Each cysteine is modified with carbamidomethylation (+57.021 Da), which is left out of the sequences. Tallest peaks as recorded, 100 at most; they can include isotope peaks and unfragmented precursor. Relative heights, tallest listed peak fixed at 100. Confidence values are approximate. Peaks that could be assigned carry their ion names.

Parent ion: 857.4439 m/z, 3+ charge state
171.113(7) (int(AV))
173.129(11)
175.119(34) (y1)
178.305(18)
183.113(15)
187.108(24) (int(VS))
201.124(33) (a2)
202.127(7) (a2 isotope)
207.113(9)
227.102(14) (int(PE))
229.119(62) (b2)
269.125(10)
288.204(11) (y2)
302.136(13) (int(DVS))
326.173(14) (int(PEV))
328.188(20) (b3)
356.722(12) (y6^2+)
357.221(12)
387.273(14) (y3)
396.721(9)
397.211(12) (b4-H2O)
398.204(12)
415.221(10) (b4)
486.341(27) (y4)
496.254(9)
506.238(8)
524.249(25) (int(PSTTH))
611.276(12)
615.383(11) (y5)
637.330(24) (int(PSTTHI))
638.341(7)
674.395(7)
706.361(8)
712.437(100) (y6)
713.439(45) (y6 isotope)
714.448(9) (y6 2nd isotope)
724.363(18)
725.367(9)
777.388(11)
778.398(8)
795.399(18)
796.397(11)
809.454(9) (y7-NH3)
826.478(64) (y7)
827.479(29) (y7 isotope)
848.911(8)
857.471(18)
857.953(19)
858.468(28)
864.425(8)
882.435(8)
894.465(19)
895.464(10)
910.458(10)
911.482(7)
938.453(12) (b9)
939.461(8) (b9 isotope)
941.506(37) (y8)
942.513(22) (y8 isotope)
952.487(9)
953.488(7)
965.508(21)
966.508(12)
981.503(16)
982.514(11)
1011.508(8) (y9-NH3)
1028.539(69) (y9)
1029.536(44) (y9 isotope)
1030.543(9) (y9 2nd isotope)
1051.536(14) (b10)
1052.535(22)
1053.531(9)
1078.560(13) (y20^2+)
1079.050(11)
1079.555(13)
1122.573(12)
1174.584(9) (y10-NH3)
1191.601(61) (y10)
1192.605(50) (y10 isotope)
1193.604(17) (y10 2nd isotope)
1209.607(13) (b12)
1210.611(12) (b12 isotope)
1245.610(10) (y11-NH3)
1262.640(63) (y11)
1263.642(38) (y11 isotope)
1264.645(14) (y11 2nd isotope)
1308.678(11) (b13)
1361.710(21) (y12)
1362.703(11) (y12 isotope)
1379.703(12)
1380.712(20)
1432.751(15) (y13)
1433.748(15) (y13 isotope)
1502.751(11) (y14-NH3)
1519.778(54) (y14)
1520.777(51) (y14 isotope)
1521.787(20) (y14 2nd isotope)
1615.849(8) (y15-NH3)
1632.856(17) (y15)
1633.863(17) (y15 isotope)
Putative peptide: LDVSPSTTHISAVAYSN(+0.98)NPEVVLR [almost certain]
Theoretical neutral mass: 2569.3024 Da; Explained intensity: 72%; Bond coverage: 18 of 23; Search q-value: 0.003; Measured neutral mass: 2569.310 Da

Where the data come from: Peptides were produced with trypsin as the protease. Acquisition was done on Orbitrap Fusion Lumos.